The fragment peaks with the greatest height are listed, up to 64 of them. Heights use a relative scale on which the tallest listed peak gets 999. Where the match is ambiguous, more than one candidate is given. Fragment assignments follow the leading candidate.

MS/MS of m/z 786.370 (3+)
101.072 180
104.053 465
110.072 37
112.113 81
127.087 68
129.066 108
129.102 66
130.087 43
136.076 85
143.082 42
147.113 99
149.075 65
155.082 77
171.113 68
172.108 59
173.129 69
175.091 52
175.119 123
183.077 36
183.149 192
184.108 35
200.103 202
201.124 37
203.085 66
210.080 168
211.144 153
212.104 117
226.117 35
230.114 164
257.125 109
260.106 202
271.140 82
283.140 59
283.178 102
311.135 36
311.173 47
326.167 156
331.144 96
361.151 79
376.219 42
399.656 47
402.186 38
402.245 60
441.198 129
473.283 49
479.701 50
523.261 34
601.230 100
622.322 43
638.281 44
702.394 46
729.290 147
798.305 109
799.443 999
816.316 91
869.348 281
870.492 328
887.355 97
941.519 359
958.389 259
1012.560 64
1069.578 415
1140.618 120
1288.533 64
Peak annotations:
  175.119 y1 +R
  402.245 y4 +GGL
  473.283 y5 +A
  702.394 y7 +TQ
  799.443 y8 +P
  870.492 y9 +A
  941.519 y10 +A
  1012.560 y11 +A
  1069.578 y12 +G
  1140.618 y13 +A
  211.144 b2 +[+26.0157]-LA
  326.167 b3 +D
  441.198 b4 +D
  601.230 b5 +C[+57.0215]
  729.290 b6 +Q
  816.316 b7 +S
  887.355 b8 +A
  958.389 b9 +A
  1288.533 b12 +MQA
  798.305 b7-H2O
  869.348 b8-H2O
  112.113 a1
  183.149 a2
  129.066 int AG
  143.082 int AA
  171.113 int GL
  172.108 int QA-CO
  175.091 int AM-CO
  200.103 int QA
  203.085 int AM
  212.104 int TQ-H2O
  230.114 int TQ
  257.125 int QAG
  260.106 int MQ
  271.140 int AGAA
  311.173 int AAAP
  331.144 int AMQ
  101.072 imm(Q)
  104.053 imm(M)
Match: [+26.0157]-LADDC[+57.0215]QSAAMQAGAAAPTQAGGLR
Probability correct: 0.85
Modified residues: an acetaldehyde adduct on the N-terminus and carbamidomethylation on C5
Backbone bonds with an ion: 18 of 23
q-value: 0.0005
Taxon: Cupriavidus necator

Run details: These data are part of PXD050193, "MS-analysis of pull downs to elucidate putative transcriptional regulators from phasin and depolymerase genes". Biological source: Cupriavidus necator H16. Promoter pull-down assays with crude protein extracts of a Ralstonia eutropha (Cupriavidus necator) H16-derived PHA copolymer-producing strain were used to find putative transcriptional regulators of the phasin gene phaP1 and the depolymerase genes phaZ3 and phaZ5. Extracts came from the growth phase (24 h, basal PHA) and the PHA-accumulation phase (72 h) on canola oil. Conditions of this sample: strain: Re2058/pCB113 (derived from H16); material: promoter pull-down eluate from crude protein extract; medium: mineral salts medium with canola oil and urea; treatment: promoter DNA pull-down. The digest was prepared with trypsin. The peptides were measured on Q Exactive HF. Processing: isotope clusters collapsed and converted to charge 1; other peaks left as measured.